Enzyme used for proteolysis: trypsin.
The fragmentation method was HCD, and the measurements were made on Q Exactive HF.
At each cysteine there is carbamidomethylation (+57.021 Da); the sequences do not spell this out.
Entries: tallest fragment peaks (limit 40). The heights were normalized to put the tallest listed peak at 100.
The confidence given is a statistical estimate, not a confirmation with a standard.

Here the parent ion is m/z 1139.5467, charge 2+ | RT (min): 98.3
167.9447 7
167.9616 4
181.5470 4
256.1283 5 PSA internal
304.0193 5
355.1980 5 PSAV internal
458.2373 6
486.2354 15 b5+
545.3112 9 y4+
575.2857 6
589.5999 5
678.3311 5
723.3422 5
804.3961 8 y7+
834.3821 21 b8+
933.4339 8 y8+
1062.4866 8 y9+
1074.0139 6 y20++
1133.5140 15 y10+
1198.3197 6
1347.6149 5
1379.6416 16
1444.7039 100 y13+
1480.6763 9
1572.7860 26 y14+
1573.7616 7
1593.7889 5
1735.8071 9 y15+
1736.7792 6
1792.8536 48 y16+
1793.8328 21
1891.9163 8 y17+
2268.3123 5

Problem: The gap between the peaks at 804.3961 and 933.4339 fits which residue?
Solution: Observed difference: 129.0378. Matching residue: glutamate (E). Residue mass: 129.0426.

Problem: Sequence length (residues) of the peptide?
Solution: 21 residues long.

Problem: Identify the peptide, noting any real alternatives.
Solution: MPSAVGYQPTLAEEMGALQER
Conf.: high

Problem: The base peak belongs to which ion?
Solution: The peak at m/z 1444.7039 belongs to y13+, i.e. the last 13 residues (PTLAEEMGALQER), charge 1+.